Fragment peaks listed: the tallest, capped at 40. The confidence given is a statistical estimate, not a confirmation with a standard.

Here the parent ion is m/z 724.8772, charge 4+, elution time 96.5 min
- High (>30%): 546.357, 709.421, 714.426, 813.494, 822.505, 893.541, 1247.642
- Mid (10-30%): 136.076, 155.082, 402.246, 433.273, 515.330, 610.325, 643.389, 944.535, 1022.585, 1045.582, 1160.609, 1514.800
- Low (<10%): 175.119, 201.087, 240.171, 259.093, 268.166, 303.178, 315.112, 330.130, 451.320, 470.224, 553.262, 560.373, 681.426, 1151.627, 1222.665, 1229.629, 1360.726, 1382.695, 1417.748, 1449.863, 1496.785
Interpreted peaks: 136.076 (imm. Y), 155.082 (int PG), 175.119 (y1), 201.087 (int AE), 259.093 (int EE), 268.166 (int PGI), 303.178 (y2), 315.112 (int C[+57.0215]PG), 330.130 (int AEE), 402.246 (y3), 433.273 (b2), 470.224 (int PGISD), 515.330 (y4), 546.357 (b3), 643.389 (y5), 681.426 (a4), 709.421 (b4), 714.426 (y6), 813.494 (y7), 822.505 (b5), 893.541 (b6), 944.535 (y8), 1022.585 (b7), 1045.582 (y9), 1151.627 (b8), 1160.609 (y10), 1222.665 (b9), 1229.629 (y11-18), 1247.642 (y11), 1360.726 (y12), 1382.695 (b10), 1417.748 (y13), 1496.785 (y14-18), 1514.800 (y14)
Proposed peptides: {"[+304.2071]-GAIYLAEEAC[+57.0215]PGISDTMVAQLVQR": "99%"}
Mods: a TMTpro tag on the N-terminus and carbamidomethylation on C10
Theoretical neutral mass: 2895.4795 Da
Cleavages seen: 22 of 23
From protein: Serine/threonine-protein kinase 24 (Stk24, B0LT89)
Taxon: Rattus norvegicus
Stretches of unproven order: G1-A2

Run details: The sample was prepared from Rattus norvegicus. Recorded for this sample: material: hippocampus; time: aged (70 weeks old at start); tmt mix: ethanol gavage and water gavage rats; fraction: 1. Digestion protease: trypsin. The instrument used was Q Exactive HF.